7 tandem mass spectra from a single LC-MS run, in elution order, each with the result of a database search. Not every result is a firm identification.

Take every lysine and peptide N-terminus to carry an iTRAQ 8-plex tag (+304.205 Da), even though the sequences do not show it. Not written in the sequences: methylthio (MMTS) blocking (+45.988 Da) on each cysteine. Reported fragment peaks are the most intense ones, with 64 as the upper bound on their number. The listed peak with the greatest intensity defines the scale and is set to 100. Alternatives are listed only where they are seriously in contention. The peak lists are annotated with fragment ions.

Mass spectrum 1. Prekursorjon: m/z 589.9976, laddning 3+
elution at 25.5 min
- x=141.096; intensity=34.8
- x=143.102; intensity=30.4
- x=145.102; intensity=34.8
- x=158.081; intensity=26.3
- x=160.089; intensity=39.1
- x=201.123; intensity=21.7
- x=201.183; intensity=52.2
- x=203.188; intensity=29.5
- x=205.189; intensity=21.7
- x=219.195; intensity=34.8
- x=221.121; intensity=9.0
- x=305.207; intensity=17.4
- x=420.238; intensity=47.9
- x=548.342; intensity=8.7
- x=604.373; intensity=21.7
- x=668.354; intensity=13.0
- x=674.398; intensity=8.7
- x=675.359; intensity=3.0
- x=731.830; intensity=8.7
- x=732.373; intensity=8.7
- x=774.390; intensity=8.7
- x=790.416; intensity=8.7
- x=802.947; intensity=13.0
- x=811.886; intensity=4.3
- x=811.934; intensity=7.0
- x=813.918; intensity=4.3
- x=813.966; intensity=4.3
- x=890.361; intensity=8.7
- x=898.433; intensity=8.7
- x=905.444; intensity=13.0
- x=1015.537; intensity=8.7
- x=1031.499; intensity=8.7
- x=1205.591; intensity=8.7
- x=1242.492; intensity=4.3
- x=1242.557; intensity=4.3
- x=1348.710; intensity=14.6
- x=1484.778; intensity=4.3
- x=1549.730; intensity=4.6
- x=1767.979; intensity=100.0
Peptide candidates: unidentified

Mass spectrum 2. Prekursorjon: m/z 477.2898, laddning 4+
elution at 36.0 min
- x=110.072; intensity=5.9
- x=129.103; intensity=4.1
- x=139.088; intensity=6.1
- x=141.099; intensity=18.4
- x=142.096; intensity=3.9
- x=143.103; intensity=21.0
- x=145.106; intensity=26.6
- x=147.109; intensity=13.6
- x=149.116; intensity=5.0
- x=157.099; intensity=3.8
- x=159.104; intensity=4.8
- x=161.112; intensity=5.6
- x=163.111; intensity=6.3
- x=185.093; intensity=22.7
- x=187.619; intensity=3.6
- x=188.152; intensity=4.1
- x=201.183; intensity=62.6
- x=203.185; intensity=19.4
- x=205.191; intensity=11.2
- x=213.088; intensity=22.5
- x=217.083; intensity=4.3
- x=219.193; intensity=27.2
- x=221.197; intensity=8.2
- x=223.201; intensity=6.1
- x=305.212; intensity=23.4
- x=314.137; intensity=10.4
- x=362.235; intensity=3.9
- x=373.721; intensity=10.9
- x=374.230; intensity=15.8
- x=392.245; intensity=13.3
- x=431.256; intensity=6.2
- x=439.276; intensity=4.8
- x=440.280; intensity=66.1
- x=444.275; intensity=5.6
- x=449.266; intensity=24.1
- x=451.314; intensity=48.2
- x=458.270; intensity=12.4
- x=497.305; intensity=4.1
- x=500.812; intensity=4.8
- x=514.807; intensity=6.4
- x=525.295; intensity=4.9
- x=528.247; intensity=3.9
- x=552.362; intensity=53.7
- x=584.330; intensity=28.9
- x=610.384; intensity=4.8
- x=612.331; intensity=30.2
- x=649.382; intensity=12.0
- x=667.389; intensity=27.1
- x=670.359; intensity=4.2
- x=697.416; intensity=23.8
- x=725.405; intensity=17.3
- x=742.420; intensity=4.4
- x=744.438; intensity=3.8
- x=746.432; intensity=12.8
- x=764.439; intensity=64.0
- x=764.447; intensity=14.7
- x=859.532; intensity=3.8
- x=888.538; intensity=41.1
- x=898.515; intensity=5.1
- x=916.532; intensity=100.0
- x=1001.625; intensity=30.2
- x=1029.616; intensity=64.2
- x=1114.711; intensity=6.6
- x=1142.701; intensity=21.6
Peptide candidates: no reliable match

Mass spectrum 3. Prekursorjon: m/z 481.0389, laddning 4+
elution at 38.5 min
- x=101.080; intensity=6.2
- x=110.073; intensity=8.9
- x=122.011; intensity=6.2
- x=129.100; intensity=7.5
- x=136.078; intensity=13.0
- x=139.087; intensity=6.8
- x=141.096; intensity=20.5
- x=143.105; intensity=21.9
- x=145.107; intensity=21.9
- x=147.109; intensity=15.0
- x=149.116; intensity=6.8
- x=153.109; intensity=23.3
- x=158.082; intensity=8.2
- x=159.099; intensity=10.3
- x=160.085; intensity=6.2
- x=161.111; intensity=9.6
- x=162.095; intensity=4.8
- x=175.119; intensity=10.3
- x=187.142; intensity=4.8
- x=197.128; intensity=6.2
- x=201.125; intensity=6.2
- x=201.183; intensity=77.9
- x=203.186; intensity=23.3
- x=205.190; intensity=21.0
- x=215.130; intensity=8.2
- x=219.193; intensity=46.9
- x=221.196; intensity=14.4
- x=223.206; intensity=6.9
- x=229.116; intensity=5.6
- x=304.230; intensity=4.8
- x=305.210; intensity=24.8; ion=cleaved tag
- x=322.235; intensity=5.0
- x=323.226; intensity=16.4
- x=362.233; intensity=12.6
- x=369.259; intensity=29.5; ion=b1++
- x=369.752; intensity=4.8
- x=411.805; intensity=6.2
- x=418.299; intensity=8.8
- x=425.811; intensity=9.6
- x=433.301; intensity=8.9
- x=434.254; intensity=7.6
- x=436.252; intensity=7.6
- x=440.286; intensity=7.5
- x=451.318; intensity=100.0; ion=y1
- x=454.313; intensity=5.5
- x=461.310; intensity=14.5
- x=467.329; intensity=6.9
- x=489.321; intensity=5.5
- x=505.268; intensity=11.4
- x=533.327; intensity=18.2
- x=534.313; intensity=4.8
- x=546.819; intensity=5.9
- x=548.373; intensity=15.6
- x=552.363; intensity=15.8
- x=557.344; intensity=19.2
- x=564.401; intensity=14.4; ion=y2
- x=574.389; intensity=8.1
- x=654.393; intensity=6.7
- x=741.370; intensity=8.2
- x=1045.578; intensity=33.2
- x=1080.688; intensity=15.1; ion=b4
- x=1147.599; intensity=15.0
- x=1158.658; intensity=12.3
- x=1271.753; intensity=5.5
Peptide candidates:
* KLTECQLK 0.85
* other 0.15

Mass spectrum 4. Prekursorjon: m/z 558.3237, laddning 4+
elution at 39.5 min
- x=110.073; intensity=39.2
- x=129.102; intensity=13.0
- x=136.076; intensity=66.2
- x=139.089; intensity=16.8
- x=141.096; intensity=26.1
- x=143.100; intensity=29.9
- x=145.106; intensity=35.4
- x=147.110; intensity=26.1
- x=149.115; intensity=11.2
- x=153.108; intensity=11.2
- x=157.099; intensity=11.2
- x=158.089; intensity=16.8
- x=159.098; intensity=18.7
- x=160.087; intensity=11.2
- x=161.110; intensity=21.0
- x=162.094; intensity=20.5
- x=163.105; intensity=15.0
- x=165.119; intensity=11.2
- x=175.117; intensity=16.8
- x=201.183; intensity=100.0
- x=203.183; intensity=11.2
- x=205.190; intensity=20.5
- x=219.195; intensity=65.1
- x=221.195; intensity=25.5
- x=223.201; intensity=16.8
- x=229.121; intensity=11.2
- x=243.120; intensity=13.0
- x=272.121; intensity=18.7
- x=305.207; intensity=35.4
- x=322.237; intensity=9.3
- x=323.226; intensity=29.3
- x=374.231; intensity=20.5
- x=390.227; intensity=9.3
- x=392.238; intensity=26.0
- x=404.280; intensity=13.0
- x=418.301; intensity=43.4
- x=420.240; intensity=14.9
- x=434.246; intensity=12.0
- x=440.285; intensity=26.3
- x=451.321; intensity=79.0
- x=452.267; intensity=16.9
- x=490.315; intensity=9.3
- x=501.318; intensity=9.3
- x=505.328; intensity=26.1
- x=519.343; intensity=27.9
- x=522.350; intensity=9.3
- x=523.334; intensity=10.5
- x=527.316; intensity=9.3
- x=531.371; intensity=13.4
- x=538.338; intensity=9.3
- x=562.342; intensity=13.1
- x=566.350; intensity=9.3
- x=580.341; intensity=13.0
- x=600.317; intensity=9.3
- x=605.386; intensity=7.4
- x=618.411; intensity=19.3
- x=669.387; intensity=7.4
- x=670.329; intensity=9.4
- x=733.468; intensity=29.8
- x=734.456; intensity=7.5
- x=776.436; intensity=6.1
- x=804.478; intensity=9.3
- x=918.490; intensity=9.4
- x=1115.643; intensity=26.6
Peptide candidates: no reliable match

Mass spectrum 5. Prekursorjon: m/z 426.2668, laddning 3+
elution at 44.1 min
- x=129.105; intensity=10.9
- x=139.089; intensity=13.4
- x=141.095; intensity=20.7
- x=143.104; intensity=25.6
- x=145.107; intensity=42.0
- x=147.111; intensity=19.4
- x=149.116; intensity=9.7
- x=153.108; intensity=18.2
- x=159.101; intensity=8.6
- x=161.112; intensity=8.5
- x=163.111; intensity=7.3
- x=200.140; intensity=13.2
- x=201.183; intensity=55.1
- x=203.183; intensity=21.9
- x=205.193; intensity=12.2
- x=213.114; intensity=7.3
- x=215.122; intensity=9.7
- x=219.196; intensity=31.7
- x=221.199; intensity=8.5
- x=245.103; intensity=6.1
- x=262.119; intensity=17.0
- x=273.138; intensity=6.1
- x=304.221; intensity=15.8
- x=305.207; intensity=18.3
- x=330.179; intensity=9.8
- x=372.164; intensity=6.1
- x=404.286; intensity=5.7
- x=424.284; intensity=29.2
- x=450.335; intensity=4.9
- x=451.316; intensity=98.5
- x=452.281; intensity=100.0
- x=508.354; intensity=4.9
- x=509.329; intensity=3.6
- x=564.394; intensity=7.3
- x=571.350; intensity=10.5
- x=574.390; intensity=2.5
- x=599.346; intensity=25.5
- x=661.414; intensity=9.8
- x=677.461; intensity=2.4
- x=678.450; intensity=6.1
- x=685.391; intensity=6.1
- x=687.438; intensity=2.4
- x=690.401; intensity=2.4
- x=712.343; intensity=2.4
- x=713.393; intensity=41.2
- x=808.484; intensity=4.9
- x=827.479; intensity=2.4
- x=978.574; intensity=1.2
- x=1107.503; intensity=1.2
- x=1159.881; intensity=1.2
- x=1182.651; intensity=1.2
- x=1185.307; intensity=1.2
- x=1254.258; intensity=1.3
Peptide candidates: unassigned

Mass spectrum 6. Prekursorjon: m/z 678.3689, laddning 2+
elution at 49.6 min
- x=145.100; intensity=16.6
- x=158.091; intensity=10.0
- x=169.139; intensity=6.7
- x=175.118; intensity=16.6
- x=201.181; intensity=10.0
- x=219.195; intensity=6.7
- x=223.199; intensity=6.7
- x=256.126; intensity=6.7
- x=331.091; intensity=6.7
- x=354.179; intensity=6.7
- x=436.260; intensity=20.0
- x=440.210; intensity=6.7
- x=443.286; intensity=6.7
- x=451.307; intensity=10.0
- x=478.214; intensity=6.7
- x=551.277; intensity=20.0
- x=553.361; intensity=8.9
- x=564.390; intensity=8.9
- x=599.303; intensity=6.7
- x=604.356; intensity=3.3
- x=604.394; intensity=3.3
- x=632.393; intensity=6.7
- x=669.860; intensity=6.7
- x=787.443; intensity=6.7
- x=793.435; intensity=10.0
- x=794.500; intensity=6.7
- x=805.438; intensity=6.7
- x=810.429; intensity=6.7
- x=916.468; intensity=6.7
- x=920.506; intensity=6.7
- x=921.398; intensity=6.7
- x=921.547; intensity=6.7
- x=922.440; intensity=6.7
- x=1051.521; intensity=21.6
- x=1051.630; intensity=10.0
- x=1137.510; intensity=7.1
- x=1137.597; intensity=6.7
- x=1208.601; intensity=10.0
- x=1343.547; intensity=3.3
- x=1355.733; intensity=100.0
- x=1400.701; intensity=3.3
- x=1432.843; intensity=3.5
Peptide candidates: no reliable match

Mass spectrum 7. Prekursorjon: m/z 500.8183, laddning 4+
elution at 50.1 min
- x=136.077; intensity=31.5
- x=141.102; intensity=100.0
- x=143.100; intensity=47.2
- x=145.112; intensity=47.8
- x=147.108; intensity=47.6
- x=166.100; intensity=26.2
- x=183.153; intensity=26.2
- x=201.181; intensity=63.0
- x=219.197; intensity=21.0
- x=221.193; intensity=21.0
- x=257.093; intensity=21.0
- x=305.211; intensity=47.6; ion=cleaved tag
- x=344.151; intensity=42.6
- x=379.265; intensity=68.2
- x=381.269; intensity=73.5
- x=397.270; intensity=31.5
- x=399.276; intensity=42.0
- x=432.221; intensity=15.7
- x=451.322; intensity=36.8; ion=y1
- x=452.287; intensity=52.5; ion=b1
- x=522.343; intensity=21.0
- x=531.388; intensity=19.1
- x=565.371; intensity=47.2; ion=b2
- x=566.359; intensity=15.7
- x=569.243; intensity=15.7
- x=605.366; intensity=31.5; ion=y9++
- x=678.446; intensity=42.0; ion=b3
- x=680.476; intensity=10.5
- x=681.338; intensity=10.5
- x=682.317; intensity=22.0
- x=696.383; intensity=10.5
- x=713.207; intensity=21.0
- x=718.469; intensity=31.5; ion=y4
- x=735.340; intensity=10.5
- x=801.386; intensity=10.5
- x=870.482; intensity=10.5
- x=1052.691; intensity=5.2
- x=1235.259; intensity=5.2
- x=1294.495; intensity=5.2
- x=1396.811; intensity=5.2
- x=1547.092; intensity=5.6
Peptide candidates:
* FLIIPLGSHPVAK 0.80
* other 0.20

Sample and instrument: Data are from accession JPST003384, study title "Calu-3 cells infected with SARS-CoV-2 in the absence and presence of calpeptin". The sample was sourced from Homo sapiens. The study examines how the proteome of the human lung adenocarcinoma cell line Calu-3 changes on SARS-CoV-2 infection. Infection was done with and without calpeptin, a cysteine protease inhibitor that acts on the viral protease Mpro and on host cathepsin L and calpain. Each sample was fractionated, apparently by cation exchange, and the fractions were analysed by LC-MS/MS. Sample details: strain: Calu-3; material: cells. Proteins were proteolysed with trypsin. Instrument used: TripleTOF 5600.